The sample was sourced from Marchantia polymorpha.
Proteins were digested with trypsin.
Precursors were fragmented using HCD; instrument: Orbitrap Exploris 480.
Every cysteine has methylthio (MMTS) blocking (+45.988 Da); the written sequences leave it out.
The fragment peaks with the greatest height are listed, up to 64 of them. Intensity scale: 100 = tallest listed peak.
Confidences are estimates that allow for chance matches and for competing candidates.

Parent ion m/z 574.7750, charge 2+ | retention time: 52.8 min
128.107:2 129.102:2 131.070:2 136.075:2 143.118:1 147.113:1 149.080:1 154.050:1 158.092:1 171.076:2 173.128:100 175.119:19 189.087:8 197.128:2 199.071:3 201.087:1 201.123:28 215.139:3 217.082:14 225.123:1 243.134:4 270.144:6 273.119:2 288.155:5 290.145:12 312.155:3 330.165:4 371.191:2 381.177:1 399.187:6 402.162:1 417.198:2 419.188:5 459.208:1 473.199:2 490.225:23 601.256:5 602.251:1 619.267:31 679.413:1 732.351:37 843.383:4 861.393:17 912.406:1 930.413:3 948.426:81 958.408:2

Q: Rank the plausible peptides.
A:
#1 SLSELEAEDR (99%)

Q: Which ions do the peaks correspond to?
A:
y1-NH3+: 158.092
a2+: 173.128
y1+: 175.119
internal SE-CO: 189.087
internal SE-H2O: 199.071
internal EA: 201.087
b2+: 201.123
internal EL-CO: 215.139
internal SE: 217.082
internal EL-H2O: 225.123
internal EL: 243.134
b3-H2O+: 270.144
y2-NH3+: 273.119
b3+: 288.155
y2+: 290.145
internal LSE-H2O: 312.155
internal LSE: 330.165
b4-H2O+: 399.187
y3-NH3+: 402.162
b4+: 417.198
y3+: 419.188
internal SELE: 459.208
y4-NH3+: 473.199
y4+: 490.225
y5-H2O+: 601.256
y5+: 619.267
y6+: 732.351
y7-H2O+: 843.383
y7+: 861.393
y8-H2O+: 930.413
y8+: 948.426

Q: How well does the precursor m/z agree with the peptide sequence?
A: The calculated m/z is 574.7751, so the error is -0.2 ppm.

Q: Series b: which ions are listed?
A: b2, b3 and b4.

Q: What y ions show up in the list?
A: y1, y2, y3, y4, y5, y6, y7 and y8.

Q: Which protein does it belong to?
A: Protein translocase subunit SecA (Mp_5g09750, A0AAF6BGP6), residues 677 to 686.